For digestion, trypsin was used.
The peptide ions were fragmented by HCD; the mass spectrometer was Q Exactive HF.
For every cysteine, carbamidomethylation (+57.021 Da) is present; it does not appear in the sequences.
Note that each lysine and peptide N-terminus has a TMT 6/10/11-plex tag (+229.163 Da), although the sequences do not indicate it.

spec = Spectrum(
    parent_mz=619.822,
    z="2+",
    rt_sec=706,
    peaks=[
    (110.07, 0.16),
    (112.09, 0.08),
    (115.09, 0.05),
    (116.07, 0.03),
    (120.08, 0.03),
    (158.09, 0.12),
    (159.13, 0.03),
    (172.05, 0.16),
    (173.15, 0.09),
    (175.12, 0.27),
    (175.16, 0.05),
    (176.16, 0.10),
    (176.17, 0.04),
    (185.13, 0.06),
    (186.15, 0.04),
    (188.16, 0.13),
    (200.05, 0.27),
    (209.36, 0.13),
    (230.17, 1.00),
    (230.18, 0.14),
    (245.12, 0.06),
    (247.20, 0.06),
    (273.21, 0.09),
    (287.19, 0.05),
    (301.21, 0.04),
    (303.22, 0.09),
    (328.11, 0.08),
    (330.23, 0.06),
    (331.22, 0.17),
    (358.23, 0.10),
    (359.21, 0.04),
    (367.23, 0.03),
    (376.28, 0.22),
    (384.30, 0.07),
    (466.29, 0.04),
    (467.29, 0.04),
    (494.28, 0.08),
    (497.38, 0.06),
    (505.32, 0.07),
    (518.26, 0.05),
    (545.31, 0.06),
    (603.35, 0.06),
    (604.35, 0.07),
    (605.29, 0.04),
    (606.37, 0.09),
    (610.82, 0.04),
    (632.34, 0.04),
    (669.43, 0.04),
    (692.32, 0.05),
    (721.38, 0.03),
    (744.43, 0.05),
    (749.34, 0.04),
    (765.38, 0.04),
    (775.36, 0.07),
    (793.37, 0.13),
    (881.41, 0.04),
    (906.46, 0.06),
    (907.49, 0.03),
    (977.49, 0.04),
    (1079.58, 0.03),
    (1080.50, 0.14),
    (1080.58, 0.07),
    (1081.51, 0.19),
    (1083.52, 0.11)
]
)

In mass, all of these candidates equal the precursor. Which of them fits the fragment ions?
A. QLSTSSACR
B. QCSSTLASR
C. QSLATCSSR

Candidate B: QCSSTLASR. Series b and y, matched ions: 3 for A, 10 for B and 4 for C.

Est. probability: 0.99
Interpreted peaks: 230.17 -> whole tag; 175.12 -> y1; 793.37 -> b5; 158.09 -> y1-NH3; 358.23 -> b1; 112.09 -> R-NH3 immonium; 775.36 -> b5-H2O; 330.23 -> a1; 245.12 -> y2-NH3; 906.46 -> b6; 518.26 -> b2; 692.32 -> b4; 881.41 -> y8; 765.38 -> a5; 610.82 -> p-H2O^2; 605.29 -> b3; 977.49 -> b7; 721.38 -> y7